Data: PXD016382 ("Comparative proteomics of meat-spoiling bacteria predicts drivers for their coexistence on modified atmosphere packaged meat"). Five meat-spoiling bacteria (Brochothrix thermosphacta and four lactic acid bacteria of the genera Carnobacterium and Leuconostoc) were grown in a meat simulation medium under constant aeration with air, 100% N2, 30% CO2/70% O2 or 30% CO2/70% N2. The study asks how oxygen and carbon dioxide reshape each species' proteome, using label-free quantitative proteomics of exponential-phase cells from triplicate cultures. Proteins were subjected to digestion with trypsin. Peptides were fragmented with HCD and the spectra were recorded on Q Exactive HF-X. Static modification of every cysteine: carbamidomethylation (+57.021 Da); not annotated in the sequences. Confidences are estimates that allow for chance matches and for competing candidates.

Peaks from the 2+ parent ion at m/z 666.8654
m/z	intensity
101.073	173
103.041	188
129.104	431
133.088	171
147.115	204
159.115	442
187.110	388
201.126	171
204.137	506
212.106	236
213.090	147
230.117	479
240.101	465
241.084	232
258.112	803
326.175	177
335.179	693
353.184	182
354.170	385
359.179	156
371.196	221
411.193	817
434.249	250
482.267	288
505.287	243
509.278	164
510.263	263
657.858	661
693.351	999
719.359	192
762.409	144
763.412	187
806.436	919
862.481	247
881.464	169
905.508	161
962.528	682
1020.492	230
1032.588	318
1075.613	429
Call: QEIGVIGMAVMGK
How sure: 0.99
PTMs: none | Error: +16.6 ppm | Matched intensity: 78% | Neutral mass: 1331.716 Da
Labelled peaks:
ion	m/z
y1	147.115
y2	204.137
y3	335.179
y4	434.249
y5	505.287
y7	693.351
y8	806.436
y9	905.508
y10	962.528
y11	1075.613
b2	258.112
b3	371.196
y1-H2O	129.104
y2-NH3	187.110
b2-H2O	240.101
b2-NH3	241.084
b3-H2O	353.184
b3-NH3	354.170
b4-NH3	411.193
b5-H2O	509.278
b5-NH3	510.263
b9-H2O	881.464
a1	101.073
a2	230.117
precursor-H2O++	657.858
int(GMAV)	359.179